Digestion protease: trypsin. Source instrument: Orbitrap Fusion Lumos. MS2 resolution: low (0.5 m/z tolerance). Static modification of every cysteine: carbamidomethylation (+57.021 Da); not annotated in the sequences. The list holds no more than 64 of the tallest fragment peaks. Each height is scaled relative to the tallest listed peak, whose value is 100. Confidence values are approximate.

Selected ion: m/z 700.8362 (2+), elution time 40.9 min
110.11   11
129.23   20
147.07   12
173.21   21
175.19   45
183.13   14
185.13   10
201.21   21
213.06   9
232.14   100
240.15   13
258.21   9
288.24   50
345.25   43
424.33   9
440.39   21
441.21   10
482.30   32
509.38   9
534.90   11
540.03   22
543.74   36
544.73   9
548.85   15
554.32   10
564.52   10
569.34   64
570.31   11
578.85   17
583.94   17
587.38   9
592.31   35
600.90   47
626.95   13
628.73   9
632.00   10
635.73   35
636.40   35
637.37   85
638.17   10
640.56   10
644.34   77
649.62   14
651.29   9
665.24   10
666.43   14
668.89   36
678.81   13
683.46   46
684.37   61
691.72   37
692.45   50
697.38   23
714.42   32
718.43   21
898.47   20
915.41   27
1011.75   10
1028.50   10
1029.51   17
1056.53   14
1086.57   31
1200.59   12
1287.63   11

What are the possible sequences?
1. ISNGNW(+31.99)QSHIGR (confidence 90%)

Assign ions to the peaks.
- y2, 232.14
- y11^2, 644.34
- y5, 569.34
- y10^2, 600.90
- y1, 175.19
- y3, 345.25
- parent-H2O^2, 691.72
- y9^2, 543.74
- y4, 482.30
- y9, 1086.57
- y7, 915.41
- y6, 697.38
- b2, 201.21
- a2, 173.21
- y7-NH3, 898.47
- y8, 1029.51
- b9, 1056.53
- b2-H2O, 183.13
- y10, 1200.59
- y5 M+1, 570.31
- y9-H2O^2, 534.90
- y11, 1287.63
- H immonium, 110.11
- a9, 1028.50

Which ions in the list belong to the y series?
y1, y2, y3, y4, y5, y6, y7, y8, y9, y10 and y11.

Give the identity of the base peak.
The annotation at m/z 232.14 is y2, which stands for the last 2 residues (GR), charge 1+.

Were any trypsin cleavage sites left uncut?
None.

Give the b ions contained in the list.
b2 and b9.